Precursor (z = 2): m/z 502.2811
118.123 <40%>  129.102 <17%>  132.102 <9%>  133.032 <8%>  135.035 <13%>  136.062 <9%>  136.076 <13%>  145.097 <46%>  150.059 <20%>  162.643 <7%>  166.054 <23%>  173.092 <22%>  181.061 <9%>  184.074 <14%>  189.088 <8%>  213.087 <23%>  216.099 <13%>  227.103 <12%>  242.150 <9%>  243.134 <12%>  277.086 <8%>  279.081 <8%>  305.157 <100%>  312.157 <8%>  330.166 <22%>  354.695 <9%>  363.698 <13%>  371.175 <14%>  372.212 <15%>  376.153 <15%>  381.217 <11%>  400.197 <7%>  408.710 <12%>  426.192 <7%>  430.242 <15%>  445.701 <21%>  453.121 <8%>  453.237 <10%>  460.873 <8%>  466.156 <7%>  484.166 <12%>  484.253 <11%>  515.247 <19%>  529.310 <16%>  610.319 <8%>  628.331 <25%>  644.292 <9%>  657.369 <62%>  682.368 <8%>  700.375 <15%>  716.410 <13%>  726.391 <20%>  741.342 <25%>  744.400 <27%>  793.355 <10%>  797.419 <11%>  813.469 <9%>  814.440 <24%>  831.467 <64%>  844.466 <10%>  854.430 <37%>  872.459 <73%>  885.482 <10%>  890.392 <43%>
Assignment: TATRVQSQL (99%)
PTMs: none
Calculated monoisotopic mass: 1002.5458 Da
Precursor mass error: +1.8 ppm
Explained intensity: 39%
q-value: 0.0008
Protein: Laminin subunit alpha-5 (LAMA5, O15230)
Position in protein: 2642-2650
Organism: Homo sapiens
Peak annotations:
132.10,y1
831.47,y7
173.09,b2
430.24,b4
529.31,b5
657.37,b6
744.40,b7
872.46,b8
242.15,y2-18
243.13,y2-17
330.17,y3-17
814.44,y7-17
885.48,y8-17
726.39,b7-18
363.70,b7-18^2+
145.10,a2
716.41,a7
844.47,a8

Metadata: Sample source (organism): Homo sapiens. The sample: material: primary tumor tissue (rectum); clinical group: rectum adenocarcinoma; extract: HLA class I peptides (W6/32 immunoprecipitation). Undigested sample; no protease applied. Instrument used: Orbitrap Ascend.